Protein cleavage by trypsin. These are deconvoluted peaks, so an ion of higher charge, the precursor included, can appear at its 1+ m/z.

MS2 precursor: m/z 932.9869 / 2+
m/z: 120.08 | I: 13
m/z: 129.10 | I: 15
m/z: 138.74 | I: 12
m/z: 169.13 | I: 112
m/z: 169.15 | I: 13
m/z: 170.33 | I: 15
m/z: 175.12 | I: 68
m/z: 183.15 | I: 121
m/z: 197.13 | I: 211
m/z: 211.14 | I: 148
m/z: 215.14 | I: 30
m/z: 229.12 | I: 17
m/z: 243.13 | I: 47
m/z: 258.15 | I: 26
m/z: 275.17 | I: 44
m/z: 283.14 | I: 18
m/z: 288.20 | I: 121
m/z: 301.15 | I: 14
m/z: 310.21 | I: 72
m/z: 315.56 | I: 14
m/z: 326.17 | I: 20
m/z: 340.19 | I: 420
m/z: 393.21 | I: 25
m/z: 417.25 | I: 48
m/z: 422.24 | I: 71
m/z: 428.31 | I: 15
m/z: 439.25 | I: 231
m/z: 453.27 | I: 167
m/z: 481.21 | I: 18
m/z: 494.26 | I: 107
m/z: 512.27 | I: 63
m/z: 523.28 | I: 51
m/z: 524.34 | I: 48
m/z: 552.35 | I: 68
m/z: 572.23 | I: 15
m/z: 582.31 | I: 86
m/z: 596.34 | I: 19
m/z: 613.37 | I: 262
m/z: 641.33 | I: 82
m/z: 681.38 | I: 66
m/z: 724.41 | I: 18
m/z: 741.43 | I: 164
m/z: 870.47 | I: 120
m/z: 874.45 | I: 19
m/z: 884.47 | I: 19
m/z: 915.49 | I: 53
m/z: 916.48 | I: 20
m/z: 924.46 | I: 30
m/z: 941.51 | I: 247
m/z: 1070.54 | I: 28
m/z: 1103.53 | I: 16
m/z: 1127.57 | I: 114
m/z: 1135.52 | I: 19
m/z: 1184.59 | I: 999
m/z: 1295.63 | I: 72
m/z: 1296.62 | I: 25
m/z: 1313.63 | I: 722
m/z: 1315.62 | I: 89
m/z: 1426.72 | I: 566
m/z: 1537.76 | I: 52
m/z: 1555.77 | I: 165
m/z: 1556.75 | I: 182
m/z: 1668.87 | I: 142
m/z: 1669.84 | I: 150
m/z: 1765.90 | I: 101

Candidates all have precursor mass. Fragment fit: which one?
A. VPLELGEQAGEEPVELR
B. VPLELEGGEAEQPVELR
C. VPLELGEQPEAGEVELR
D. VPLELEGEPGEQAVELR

The answer is B, VPLELEGGEAEQPVELR.

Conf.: 99%
Assigned peaks: a2+ at 169.13, y1+ at 175.12, int. PL-CO at 183.15, b2+ at 197.13, int. PL at 211.14, int. LE-CO at 215.14, int. VE at 229.12, int. LE at 243.13, y2+ at 288.20, b3+ at 310.21, int. PVE at 326.17, int. PLE at 340.19, y3+ at 417.25, b4+ at 439.25, int. PLEL at 453.27, a5+ at 524.34, b5+ at 552.35, int. PLELE at 582.31, y5-NH3+ at 596.34, y5+ at 613.37, b6+ at 681.38, y6-NH3+ at 724.41, y6+ at 741.43, y7+ at 870.47, y16-H2O++ at 874.45, b9+ at 924.46, y8+ at 941.51, y9+ at 1070.54, y10+ at 1127.57, y11+ at 1184.59, y12-H2O+ at 1295.63, y12-NH3+ at 1296.62, y12+ at 1313.63, y13+ at 1426.72, y14-H2O+ at 1537.76, y14+ at 1555.77, y15+ at 1668.87, y16+ at 1765.90